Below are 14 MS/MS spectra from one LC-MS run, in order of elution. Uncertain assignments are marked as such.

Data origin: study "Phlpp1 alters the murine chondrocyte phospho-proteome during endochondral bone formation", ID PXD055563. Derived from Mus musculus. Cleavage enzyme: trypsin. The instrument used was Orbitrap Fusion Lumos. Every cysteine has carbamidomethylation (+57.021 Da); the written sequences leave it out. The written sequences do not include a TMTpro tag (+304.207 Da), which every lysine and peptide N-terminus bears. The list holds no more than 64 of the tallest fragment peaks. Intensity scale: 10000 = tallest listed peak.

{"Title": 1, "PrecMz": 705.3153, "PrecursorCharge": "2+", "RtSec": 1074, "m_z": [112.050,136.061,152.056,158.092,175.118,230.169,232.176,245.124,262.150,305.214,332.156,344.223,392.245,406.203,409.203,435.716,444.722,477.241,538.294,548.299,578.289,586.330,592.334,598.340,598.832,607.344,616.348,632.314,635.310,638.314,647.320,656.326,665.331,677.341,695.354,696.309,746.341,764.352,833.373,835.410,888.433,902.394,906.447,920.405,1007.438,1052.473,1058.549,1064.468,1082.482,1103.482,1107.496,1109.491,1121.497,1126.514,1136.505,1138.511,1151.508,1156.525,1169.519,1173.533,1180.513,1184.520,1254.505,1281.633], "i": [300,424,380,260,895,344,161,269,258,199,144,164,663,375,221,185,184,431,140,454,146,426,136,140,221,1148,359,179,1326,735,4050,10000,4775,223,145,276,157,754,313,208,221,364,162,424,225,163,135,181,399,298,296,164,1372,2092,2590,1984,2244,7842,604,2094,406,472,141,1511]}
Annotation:
175.118 y1
262.150 y2
406.203 y4
477.241 y5
578.289 y6
635.310 y7
764.352 y8
392.245 b1
158.092 y1-NH3
245.124 y2-NH3
332.156 y3-NH3
746.341 y8-H2O
833.373 y9-H3PO4
920.405 y10-H3PO4
548.299 b3-H3PO4
677.341 b4-H3PO4
835.410 b6-H3PO4
906.447 b7-H3PO4
656.326 prec-H3PO4 2+
696.309 prec-H2O 2+
305.214 whole tag
Interpretation: SSS[Phospho]EGTAGSSR
Confidence: more likely than not
Other candidates: SS[Phospho]SEGTAGSSR - less likely
Positional isomers that this scan does not fully resolve.
Species: Mus musculus; Measured neutral mass: 1408.616 Da

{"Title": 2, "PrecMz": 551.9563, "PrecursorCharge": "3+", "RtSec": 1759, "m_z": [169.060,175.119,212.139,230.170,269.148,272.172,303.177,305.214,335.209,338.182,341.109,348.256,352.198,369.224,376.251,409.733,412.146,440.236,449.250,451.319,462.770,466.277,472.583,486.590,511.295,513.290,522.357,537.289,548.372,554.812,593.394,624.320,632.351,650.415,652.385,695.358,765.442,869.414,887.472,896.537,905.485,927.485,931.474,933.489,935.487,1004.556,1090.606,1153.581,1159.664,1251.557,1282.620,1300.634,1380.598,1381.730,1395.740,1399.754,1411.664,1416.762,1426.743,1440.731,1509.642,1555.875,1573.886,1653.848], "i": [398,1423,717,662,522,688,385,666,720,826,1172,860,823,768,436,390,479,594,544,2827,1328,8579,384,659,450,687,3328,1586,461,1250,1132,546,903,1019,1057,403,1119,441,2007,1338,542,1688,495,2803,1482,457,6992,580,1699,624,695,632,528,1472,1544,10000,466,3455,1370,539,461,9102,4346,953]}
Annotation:
175.119 y1
272.172 y2
369.224 y3
466.277 y4
376.251 b1
335.209 b3 2+
462.770 b6 2+
511.295 b7 2+
352.198 y3-NH3
449.250 y4-NH3
632.351 y6-H3PO4
887.472 y9-H3PO4
652.385 b3-NH3
1004.556 b7-NH3
1090.606 b8-H3PO4
348.256 a1
1653.848 prec
305.214 whole tag
Interpretation: AHRPSAPS[Phospho]PPPR
Confidence: almost certain
Molecular formula: C63[13C]7H114N21[15N]2O21P; Explained intensity: 30%; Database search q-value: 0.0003; Species: Mus musculus; Measured neutral mass: 1652.847 Da; Residues the ladder does not order: H2-R3, P4-A6

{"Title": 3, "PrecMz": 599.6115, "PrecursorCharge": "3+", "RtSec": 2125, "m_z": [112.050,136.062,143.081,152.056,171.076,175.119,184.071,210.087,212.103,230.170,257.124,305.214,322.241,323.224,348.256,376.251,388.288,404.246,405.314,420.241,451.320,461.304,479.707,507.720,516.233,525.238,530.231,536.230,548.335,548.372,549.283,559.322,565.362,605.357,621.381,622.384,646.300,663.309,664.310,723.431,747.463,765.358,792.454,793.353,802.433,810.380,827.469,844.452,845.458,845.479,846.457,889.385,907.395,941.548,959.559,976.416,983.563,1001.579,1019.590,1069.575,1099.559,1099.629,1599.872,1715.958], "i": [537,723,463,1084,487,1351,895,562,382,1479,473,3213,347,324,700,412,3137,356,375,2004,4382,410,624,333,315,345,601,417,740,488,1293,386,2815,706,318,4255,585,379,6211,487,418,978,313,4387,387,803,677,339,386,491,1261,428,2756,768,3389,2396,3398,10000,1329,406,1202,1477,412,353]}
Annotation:
451.320 y1
565.362 y2
622.384 y3
723.431 y4
420.241 b1
549.283 b2
664.310 b3
793.353 b4
907.395 b5
548.335 y2-NH3
605.357 y3-NH3
792.454 y5-H3PO4
646.300 b3-H2O
889.385 b5-H2O
976.416 b6-H3PO4
765.358 a4
305.214 whole tag
Interpretation: DEDENS[Phospho]TGNK
Confidence: almost certain
Molecular formula: C57[13C]14H116N15[15N]4O32P; Explained intensity: 45%; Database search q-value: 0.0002; Species: Mus musculus; Measured neutral mass: 1795.813 Da; Residues the ladder does not order: none

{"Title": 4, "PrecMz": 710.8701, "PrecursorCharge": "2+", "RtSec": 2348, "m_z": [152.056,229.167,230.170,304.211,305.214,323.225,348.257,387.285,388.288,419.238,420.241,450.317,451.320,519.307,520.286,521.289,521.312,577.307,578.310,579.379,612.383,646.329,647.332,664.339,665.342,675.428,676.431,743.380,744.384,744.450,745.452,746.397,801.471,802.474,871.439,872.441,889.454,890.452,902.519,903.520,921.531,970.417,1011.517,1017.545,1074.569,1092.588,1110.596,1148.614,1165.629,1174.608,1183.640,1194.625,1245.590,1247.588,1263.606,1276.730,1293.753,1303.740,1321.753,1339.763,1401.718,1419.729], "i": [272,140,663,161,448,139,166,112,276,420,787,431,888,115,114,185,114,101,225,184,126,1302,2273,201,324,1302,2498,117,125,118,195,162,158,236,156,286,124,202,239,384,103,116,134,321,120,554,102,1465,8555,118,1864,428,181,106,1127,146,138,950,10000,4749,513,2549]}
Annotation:
451.320 y1
579.379 y2
676.431 y3
420.241 b1
521.289 b2
578.310 b3
970.417 b6
745.452 y4-H3PO4
802.474 y5-H3PO4
903.520 y6-H3PO4
647.332 b4-H3PO4
744.384 b5-H3PO4
872.441 b6-H3PO4
305.214 whole tag
Interpretation: DTGS[Phospho]PQK
Confidence: almost certain
Molecular formula: C45[13C]14H100N11[15N]4O22P; Explained intensity: 17%; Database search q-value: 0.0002; Species: Mus musculus; Measured neutral mass: 1419.726 Da; Residues the ladder does not order: none

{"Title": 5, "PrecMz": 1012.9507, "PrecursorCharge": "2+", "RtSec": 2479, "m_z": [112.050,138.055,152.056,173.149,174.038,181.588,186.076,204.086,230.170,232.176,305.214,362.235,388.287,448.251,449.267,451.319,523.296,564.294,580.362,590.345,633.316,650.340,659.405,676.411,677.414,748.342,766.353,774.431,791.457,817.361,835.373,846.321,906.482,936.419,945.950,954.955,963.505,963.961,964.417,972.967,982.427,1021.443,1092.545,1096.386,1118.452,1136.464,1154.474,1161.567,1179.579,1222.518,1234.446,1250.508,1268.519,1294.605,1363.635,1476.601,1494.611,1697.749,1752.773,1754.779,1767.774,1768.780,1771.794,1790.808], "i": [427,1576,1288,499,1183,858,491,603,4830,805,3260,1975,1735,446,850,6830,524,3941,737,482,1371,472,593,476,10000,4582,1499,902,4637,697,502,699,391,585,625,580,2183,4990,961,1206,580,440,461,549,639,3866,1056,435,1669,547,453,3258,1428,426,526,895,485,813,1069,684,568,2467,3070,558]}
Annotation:
451.319 y1
580.362 y2
677.414 y3
791.457 y4
906.482 y5
963.505 y6
1092.545 y7
1179.579 y8
1294.605 y9
362.235 b1
449.267 b2
564.294 b3
846.321 b5
1234.446 b9
659.405 y3-H2O
774.431 y4-NH3
1161.567 y8-H2O
1363.635 y10-H3PO4
633.316 b4-H3PO4
748.342 b5-H3PO4
835.373 b6-H3PO4
964.417 b7-H3PO4
1021.443 b8-H3PO4
1136.464 b9-H3PO4
1250.508 b10-H3PO4
1476.601 b12-H3PO4
963.961 prec-H3PO4 2+
305.214 whole tag
Interpretation: GSDS[Phospho]DSEGDNPEK
Confidence: almost certain
Molecular formula: C66[13C]14H128N17[15N]4O37P; Explained intensity: 63%; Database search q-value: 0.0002; Species: Mus musculus; Measured neutral mass: 2023.887 Da; Residues the ladder does not order: none

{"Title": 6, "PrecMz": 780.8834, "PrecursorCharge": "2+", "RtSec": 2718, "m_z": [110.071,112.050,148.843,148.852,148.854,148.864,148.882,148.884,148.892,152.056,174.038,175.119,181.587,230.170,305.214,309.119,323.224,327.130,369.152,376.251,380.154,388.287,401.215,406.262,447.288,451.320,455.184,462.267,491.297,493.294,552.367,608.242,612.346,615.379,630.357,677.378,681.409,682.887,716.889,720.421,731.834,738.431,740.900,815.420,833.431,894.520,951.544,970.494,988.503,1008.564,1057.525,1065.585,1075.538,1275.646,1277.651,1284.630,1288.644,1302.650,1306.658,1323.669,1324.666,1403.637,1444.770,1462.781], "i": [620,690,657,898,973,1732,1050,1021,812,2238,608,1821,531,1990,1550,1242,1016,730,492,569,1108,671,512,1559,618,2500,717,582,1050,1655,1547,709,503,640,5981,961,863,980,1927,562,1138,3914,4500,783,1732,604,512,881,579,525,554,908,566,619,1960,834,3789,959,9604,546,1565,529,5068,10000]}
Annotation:
175.119 y1
462.267 y4
630.357 y6
406.262 b1
493.294 b2
677.378 b4
612.346 y6-H2O
970.494 y10-H3PO4
1057.525 y11-H3PO4
833.431 b6-H3PO4
305.214 whole tag
Interpretation: TSPSSS[Phospho]PASLSR
Confidence: highly likely
Other candidates: TSPSS[Phospho]SPASLSR - less likely
Positional isomers that this scan does not fully resolve.
Molecular formula: C55[13C]7H107N16[15N]2O26P; Explained intensity: 18%; Species: Mus musculus; Measured neutral mass: 1559.752 Da; Residues the ladder does not order: P3-S4, S5-S6, P7-A8, S9-S11

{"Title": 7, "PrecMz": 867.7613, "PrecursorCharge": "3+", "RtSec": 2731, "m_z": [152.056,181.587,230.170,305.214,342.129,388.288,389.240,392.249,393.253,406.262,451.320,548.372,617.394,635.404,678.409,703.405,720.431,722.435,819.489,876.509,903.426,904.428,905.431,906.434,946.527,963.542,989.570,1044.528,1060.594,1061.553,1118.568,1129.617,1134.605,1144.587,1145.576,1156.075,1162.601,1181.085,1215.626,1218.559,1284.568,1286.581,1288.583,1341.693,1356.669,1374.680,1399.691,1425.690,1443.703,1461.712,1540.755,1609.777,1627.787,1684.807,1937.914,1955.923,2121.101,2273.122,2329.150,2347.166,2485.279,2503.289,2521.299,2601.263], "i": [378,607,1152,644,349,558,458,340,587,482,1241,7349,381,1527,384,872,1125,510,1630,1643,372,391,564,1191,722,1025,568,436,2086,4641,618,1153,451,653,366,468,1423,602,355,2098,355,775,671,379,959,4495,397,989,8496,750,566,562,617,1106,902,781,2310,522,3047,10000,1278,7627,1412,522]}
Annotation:
451.320 y1
548.372 y2
635.404 y3
722.435 y4
819.489 y5
876.509 y6
963.542 y7
1060.594 y8
406.262 b1
720.431 b4
946.527 b6
1061.553 b7
1162.601 b8
1374.680 b10
617.394 y3-H2O
1129.617 y9-H3PO4
1341.693 y11-H3PO4
703.405 b4-NH3
1044.528 b7-NH3
1144.587 b8-H2O
1145.576 b8-NH3
1356.669 b10-H2O
1443.703 b11-H3PO4
1540.755 b12-H3PO4
1627.787 b13-H3PO4
1684.807 b14-H3PO4
1955.923 b17-H3PO4
1134.605 a8
2601.263 prec
342.129 int(PED)
305.214 whole tag
Interpretation: TASRPEDTPDS[Phospho]PSGPSSPK
Confidence: almost certain
Molecular formula: C94[13C]14H176N25[15N]4O42P; Explained intensity: 53%; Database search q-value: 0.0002; Species: Mus musculus; Measured neutral mass: 2600.262 Da; Residues the ladder does not order: A2-R4, P5-E6, P9-D10

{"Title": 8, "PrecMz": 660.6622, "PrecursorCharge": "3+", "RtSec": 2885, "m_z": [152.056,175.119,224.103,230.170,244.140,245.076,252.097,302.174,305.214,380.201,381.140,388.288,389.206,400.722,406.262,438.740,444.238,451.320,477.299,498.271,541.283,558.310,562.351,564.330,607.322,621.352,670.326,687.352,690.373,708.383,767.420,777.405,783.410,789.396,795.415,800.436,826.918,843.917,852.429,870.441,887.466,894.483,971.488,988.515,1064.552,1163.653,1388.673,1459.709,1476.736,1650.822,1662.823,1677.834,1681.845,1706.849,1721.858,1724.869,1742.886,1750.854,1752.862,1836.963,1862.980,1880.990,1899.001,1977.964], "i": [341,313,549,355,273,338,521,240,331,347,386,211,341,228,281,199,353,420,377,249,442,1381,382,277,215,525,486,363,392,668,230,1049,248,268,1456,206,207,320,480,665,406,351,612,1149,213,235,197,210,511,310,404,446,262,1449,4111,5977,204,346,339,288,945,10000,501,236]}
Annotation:
175.119 y1
406.262 b1
477.299 b2
564.330 b3
621.352 b4
708.383 b5
795.415 b6
894.483 b7
244.140 y2-H3PO4
558.310 y5-H3PO4
687.352 y6-H3PO4
800.436 y7-H3PO4
400.722 y7-H3PO4 2+
887.466 y8-H3PO4
444.238 y8-H3PO4 2+
988.515 y9-H3PO4
1476.736 y15-H3PO4
690.373 b5-H2O
777.405 b6-H2O
1064.552 b9-H2O
767.420 a6
305.214 whole tag
Interpretation: TASGSSVTSLEGTRS[Phospho]R
Confidence: highly likely
Other candidates: TASGSSVTSLEGT[Phospho]RSR - less likely
Positional isomers that this scan does not fully resolve.
Molecular formula: C70[13C]7H136N23[15N]2O33P; Explained intensity: 24%; Species: Mus musculus; Measured neutral mass: 1978.965 Da; Residues the ladder does not order: T8-S15

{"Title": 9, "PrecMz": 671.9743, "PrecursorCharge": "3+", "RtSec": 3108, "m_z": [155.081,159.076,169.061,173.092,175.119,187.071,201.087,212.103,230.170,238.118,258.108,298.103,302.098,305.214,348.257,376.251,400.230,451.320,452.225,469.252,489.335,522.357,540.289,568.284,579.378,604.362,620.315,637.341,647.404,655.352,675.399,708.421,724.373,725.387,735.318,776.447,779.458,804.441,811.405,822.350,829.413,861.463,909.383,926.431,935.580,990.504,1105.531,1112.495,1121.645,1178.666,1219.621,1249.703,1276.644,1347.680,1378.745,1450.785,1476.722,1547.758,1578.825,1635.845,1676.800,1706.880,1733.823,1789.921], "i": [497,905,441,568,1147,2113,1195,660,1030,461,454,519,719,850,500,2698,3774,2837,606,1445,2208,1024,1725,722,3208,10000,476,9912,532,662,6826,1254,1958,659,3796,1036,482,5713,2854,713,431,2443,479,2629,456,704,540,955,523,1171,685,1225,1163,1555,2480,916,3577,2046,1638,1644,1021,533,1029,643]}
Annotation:
175.119 y1
400.230 y3
735.318 y6
822.350 y7
909.383 y8
376.251 b1
489.335 b2
604.362 b3
675.399 b4
804.441 b5
861.463 b6
990.504 b7
1105.531 b8
469.252 y4-H3PO4
540.289 y5-H3PO4
637.341 y6-H3PO4
724.373 y7-H3PO4
811.405 y8-H3PO4
926.431 y9-H3PO4
1112.495 y11-H3PO4
348.257 a1
647.404 a4
776.447 a5
159.076 int(DA-CO)
173.092 int(AE-CO)
187.071 int(DA)
201.087 int(AE)
258.108 int(AEG)
302.098 int(GED)
305.214 whole tag
Interpretation: ALDAEGEDSSPAS[Phospho]PQR
Confidence: almost certain
Molecular formula: C73[13C]7H130N21[15N]2O35P; Explained intensity: 65%; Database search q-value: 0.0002; Species: Mus musculus; Measured neutral mass: 2012.901 Da; Residues the ladder does not order: P11-S13, P14-Q15

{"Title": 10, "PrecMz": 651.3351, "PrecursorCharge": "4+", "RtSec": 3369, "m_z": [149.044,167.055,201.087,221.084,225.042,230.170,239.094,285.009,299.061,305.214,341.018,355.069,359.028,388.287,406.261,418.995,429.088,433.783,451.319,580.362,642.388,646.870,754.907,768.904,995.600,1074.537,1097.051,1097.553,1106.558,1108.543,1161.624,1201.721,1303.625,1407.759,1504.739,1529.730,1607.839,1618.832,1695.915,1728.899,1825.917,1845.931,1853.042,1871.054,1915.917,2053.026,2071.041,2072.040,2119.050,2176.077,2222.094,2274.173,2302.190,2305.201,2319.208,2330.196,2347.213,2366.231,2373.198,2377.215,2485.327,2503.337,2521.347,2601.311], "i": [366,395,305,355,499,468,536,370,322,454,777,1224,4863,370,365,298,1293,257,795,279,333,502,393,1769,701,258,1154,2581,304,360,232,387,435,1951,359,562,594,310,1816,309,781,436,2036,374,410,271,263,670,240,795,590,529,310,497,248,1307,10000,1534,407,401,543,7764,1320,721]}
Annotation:
451.319 y1
580.362 y2
406.261 b1
1303.625 b8
1201.721 y8-H3PO4
1845.931 y13-H3PO4
642.388 b3-NH3
1529.730 b10-NH3
1825.917 b13-H3PO4
305.214 whole tag
Interpretation: TPRPECEESRPLS[Phospho]VEK
Confidence: more likely than not
Other candidates: TPRPECEES[Phospho]RPLSVEK - less likely
Positional isomers that this scan does not fully resolve.
Species: Mus musculus; Measured neutral mass: 2601.311 Da

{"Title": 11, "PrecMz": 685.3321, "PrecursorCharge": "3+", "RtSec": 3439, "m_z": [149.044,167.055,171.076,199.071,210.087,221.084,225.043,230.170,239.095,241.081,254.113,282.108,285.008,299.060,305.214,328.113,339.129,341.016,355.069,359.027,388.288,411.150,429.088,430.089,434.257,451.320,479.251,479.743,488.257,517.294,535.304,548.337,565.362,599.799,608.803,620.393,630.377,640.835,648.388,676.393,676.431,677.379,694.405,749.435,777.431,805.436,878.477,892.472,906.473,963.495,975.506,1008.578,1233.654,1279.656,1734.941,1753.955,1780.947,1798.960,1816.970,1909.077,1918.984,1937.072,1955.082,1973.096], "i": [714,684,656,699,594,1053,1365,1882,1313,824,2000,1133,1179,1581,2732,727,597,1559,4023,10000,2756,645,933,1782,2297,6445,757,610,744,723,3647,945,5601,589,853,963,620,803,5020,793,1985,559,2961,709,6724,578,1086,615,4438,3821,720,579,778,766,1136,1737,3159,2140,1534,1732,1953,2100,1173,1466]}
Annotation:
451.320 y1
565.362 y2
694.405 y3
434.257 b1
535.304 b2
648.388 b3
777.431 b4
906.473 b5
963.495 b6
548.337 y2-NH3
676.393 y3-H2O
677.379 y3-NH3
805.436 y4-H2O
892.472 y5-H3PO4
517.294 b2-H2O
630.377 b3-H2O
620.393 a3
749.435 a4
878.477 a5
305.214 whole tag
Interpretation: ETLEEGTS[Phospho]EENK
Confidence: highly likely
Other candidates: ETLEEGT[Phospho]SEENK - less likely
Positional isomers that this scan does not fully resolve.
Molecular formula: C70[13C]14H139N16[15N]4O36P; Explained intensity: 44%; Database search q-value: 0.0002; Species: Mus musculus; Measured neutral mass: 2052.974 Da; Residues the ladder does not order: T7-E9

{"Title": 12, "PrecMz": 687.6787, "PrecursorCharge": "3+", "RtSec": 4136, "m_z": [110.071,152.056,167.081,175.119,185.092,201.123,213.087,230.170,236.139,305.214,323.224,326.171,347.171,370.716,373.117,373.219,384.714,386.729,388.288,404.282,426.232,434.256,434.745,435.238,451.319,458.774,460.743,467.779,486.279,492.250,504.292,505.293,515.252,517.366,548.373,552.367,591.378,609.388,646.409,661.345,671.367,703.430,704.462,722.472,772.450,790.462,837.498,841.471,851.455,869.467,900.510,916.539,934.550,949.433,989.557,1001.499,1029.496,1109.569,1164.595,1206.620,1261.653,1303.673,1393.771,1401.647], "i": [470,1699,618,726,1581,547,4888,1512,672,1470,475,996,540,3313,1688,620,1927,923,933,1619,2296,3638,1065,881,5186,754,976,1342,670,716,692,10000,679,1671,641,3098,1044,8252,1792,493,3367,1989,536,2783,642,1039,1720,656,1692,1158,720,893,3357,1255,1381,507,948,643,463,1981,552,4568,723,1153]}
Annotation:
451.319 y1
552.367 y2
609.388 y3
722.472 y4
837.498 y5
934.550 y6
467.779 y6 2+
434.256 b1
505.293 b2
591.378 y3-H2O
704.462 y4-H2O
916.539 y6-H2O
458.774 y6-H2O 2+
671.367 b4-H3PO4
869.467 b6-H3PO4
949.433 b6-H2O
1029.496 b7-H3PO4
185.092 int(PD-CO)
213.087 int(PD)
326.171 int(PDL)
373.117 int(CPD)
305.214 whole tag
Interpretation: EAPS[Phospho]PTCPDLGTK
Confidence: almost certain
Molecular formula: C73[13C]14H144N17[15N]4O31PS; Explained intensity: 56%; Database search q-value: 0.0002; Species: Mus musculus; Measured neutral mass: 2060.014 Da; Residues the ladder does not order: P3-C7

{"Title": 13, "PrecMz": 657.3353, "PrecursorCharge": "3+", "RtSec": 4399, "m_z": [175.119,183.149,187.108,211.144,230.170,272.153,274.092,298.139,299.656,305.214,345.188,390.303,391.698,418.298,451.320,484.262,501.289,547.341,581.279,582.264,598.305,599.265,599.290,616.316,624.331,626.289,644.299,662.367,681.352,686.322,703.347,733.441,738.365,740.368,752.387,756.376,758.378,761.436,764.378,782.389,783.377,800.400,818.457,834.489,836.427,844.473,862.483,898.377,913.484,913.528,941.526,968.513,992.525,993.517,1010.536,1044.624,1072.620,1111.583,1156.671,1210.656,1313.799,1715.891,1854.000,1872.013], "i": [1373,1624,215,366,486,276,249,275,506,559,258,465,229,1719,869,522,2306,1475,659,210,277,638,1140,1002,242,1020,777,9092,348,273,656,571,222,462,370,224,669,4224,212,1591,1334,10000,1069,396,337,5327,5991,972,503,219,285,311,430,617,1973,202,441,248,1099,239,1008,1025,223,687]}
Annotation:
175.119 y1
599.265 y4
898.377 y7
418.298 b1
547.341 b2
662.367 b3
761.436 b4
862.483 b5
1072.620 b7
501.289 y4-H3PO4
616.316 y5-H3PO4
703.347 y6-H3PO4
800.400 y7-H3PO4
913.484 y8-H3PO4
1010.536 y9-H3PO4
1111.583 y10-H3PO4
1210.656 y11-H3PO4
844.473 b5-H2O
941.526 b6-H2O
390.303 a1
733.441 a4
834.489 a5
1044.624 a7
183.149 int(PI-CO)
211.144 int(PI)
305.214 whole tag
Interpretation: IEDVTPIPSDS[Phospho]TRR
Confidence: more likely than not
Other candidates: IEDVTPIPSDST[Phospho]RR - less likely
Positional isomers that this scan does not fully resolve.
Species: Mus musculus; Measured neutral mass: 1968.984 Da

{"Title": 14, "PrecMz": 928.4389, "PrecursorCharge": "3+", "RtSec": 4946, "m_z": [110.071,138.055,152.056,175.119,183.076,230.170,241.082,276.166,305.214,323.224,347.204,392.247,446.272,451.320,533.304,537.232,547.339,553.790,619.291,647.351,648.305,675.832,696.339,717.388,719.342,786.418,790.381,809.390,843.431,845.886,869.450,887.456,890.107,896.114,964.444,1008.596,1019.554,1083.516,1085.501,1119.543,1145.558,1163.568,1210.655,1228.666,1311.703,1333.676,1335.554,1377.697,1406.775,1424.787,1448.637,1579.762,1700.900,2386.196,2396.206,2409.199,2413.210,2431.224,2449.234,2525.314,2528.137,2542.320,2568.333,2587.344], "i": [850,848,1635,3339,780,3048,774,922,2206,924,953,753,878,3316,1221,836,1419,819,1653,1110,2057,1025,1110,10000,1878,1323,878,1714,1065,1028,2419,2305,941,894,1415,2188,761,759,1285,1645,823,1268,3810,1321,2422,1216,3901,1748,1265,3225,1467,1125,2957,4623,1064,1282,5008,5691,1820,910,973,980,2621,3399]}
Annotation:
175.119 y1
276.166 y2
347.204 y3
446.272 y4
533.304 y5
717.388 y7
392.247 b1
553.790 b4 2+
786.418 y8-H3PO4
887.456 y9-H3PO4
1163.568 y11-H3PO4
1377.697 y13-H3PO4
1579.762 y15-H3PO4
790.381 y15-H3PO4 2+
1008.596 b4-H3PO4
1210.655 b6-H3PO4
1311.703 b7-H3PO4
696.339 b7-H2O 2+
1424.787 b8-H3PO4
1700.900 b10-H3PO4
305.214 whole tag
Interpretation: SKS[Phospho]DSDTLFETS[Phospho]PSSVATR
Confidence: highly likely
Other candidates: S[Phospho]KSDSDTLFETS[Phospho]PSSVATR - less likely
Positional isomers that this scan does not fully resolve.
Molecular formula: C99[13C]14H187N25[15N]4O47P2; Explained intensity: 38%; Species: Mus musculus; Measured neutral mass: 2782.295 Da; Residues the ladder does not order: K2-D4, S5-S12, P13-S14